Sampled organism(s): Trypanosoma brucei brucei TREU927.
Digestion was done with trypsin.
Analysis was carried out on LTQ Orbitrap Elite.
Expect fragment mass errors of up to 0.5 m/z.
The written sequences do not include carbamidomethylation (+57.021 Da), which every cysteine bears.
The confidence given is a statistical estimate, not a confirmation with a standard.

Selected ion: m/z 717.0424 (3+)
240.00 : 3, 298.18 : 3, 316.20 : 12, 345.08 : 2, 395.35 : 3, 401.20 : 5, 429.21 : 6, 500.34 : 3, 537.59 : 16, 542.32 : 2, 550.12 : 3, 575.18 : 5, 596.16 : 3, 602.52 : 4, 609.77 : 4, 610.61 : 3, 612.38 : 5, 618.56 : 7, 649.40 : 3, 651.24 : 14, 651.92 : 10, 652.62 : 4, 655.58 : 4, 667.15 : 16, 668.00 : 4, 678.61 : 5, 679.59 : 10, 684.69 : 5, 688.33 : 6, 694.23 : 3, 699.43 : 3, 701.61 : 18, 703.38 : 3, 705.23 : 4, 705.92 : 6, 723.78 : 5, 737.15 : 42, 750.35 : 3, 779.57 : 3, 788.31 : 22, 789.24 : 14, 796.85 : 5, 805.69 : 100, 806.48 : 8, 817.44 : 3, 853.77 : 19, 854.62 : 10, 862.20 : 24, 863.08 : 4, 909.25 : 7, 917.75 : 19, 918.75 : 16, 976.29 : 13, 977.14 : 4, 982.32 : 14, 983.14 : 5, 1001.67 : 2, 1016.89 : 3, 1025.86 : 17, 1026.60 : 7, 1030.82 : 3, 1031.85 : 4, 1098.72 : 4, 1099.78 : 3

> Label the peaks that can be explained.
{"1001.67": "y8", "1098.72": "y9", "618.56": "y10^2", "667.15": "y11^2", "788.31": "y13^2", "853.77": "y14^2", "917.75": "y15^2", "982.32": "y16^2", "1025.86": "y17^2", "316.20": "b3", "575.18": "b5", "817.44": "b7", "298.18": "b3-18", "1099.78": "y9 13C"}

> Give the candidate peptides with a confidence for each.
VSEQMELPHPVIPQLFER
ID confidence: 0.99
Alternative assignments: -

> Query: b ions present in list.
b3, b5 and b7.

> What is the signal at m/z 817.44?
m/z 817.44 represents b7, namely the first 7 residues (VSEQMEL), charge 1+.

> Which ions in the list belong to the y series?
y8, y9, y10, y11, y13, y14, y15, y16 and y17.

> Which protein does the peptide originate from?
Uncharacterized protein (Tb10.6k15.1200, Q38A53), residues 481 to 498.